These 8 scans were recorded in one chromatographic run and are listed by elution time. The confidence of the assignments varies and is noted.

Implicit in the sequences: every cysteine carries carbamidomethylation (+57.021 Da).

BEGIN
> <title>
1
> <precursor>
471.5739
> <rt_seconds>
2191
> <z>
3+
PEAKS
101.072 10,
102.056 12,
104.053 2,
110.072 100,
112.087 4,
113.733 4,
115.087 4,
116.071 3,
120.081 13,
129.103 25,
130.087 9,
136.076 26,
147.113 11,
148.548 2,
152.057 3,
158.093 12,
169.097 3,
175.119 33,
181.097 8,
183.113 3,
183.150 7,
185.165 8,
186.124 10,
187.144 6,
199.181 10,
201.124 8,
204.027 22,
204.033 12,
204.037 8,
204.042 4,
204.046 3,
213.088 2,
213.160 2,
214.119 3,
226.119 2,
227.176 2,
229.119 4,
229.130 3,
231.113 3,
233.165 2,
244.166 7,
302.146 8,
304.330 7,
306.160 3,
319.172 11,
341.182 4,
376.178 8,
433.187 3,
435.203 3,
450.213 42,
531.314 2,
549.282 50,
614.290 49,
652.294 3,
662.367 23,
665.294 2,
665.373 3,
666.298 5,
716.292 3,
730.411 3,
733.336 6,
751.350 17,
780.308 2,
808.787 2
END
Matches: {"ERNVDHLVMGSR": "95%"}
PTMs: none; Theoretical neutral mass: 1411.6990 Da
Identified fragments: 102.06 (a1) | 104.05 (M immonium) | 110.07 (H immonium) | 112.09 (R-17 immonium) | 158.09 (y1-17) | 175.12 (y1) | 185.17 (internal LV-28) | 186.12 (internal NV-28) | 213.16 (internal LV) | 214.12 (internal NV) | 302.15 (y3-17) | 319.17 (y3) | 376.18 (b6^2) | 433.19 (y4-17) | 450.21 (y4) | 549.28 (y5) | 614.29 (b5) | 662.37 (y6) | 733.34 (b6-18) | 751.35 (b6)

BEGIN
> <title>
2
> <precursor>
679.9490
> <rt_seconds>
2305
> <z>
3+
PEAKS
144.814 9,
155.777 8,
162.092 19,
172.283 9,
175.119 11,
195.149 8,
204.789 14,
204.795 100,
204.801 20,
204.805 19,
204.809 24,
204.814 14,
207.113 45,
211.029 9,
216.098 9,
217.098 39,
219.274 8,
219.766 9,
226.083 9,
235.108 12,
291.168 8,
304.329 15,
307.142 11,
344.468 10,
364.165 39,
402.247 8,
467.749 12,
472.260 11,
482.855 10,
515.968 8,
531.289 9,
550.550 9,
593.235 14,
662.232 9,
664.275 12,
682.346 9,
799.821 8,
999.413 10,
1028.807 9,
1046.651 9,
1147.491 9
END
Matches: {"FSAGINHCMQNNAGGDGCK": "90%"}
PTMs: only the fixed ones; Theoretical neutral mass: 2036.8251 Da
Identified fragments: 207.11 (a2) | 216.10 (internal SAG) | 217.10 (b2-18) | 235.11 (b2) | 307.14 (y2) | 364.17 (y3) | 593.24 (y6) | 664.28 (y7)

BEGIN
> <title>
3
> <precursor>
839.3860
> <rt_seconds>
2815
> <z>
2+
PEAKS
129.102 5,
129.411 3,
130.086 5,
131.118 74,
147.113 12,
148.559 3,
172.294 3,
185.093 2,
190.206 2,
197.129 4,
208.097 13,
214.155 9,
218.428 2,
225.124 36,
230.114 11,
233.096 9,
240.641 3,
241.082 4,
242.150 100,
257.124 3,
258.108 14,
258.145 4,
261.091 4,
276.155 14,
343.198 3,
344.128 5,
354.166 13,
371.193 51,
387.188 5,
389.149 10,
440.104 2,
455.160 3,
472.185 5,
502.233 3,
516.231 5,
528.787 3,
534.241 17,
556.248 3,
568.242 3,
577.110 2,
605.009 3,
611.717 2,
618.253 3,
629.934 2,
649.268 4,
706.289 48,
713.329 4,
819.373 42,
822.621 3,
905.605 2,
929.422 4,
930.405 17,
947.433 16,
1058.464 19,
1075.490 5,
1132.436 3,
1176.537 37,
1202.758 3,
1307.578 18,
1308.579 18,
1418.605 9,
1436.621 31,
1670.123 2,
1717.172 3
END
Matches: unidentified

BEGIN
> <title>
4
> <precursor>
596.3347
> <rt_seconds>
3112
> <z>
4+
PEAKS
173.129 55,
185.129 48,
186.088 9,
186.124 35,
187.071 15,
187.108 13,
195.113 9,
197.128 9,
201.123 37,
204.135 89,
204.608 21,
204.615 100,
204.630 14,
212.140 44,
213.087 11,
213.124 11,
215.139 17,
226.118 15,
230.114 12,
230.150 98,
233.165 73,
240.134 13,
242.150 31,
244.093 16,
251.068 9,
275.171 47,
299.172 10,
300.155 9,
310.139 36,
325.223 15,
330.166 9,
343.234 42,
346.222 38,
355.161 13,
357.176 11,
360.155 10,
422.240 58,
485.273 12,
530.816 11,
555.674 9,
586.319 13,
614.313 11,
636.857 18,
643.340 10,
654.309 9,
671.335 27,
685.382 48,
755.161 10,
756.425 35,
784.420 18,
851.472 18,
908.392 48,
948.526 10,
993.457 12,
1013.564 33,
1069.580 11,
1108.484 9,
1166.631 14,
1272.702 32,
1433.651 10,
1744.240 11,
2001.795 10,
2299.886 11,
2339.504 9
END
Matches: unidentified

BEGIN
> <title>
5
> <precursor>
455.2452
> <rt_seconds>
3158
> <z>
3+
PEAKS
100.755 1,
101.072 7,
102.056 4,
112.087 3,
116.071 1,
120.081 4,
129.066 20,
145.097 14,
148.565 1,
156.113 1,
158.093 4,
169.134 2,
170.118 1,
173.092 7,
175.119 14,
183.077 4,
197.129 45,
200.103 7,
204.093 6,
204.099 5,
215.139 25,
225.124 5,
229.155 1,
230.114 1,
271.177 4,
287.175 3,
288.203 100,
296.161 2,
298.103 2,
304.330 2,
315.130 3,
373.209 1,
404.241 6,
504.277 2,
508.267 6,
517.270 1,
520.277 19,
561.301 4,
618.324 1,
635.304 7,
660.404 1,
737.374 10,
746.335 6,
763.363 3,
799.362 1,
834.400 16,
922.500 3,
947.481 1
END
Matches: {"TKFEEQIAEIR": "80%"}
Identified fragments: 101.07 (Q immonium) | 102.06 (E immonium) | 112.09 (R-17 immonium) | 120.08 (F immonium) | 158.09 (y1-17) | 175.12 (y1) | 271.18 (y2-17) | 288.20 (y2) | 635.30 (b5) | 746.34 (b6-17) | 763.36 (b6) | 947.48 (b8)

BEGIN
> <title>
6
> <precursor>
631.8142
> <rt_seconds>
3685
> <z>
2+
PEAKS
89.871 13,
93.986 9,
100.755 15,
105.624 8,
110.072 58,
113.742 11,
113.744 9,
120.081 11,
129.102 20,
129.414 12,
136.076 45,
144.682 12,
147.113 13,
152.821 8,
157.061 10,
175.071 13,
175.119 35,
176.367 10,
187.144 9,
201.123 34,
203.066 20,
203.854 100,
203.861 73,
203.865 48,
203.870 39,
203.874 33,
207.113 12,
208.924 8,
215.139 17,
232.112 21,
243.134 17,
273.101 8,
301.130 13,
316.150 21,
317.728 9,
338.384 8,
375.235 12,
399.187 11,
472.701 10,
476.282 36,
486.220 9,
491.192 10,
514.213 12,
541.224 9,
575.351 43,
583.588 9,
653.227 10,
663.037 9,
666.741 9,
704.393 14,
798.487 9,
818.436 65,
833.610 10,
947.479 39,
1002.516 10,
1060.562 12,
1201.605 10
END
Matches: {"SDLENEVTSLR": "99%"}
PTMs: none; Theoretical neutral mass: 1261.6150 Da
Identified fragments: 175.07 (a2) | 175.12 (y1) | 203.07 (b2) | 316.15 (b3) | 375.24 (y3) | 476.28 (y4) | 486.22 (internal LENE) | 541.22 (b5-18) | 575.35 (y5) | 704.39 (y6) | 818.44 (y7) | 947.48 (y8) | 1060.56 (y9)

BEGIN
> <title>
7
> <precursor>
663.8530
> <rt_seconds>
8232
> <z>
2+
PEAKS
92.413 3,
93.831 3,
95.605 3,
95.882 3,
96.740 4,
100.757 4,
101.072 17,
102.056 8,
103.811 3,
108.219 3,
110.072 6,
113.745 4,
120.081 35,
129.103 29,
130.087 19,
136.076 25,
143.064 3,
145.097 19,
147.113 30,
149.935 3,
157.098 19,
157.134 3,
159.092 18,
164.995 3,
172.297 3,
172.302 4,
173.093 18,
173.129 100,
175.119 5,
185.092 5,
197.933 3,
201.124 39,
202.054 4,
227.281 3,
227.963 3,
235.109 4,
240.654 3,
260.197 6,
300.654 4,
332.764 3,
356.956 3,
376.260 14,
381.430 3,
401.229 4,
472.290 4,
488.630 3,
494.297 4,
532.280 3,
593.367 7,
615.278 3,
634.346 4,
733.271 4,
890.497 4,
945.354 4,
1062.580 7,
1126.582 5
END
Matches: no peptide assigned

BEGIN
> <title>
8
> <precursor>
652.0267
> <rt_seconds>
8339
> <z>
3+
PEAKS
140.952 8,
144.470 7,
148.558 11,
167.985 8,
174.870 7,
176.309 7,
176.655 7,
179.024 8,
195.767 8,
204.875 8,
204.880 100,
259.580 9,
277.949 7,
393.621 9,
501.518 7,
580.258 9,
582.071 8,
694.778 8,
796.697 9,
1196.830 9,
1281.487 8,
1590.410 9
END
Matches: no peptide assigned

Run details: Protein digestion was performed with trypsin. MS used: Q Exactive.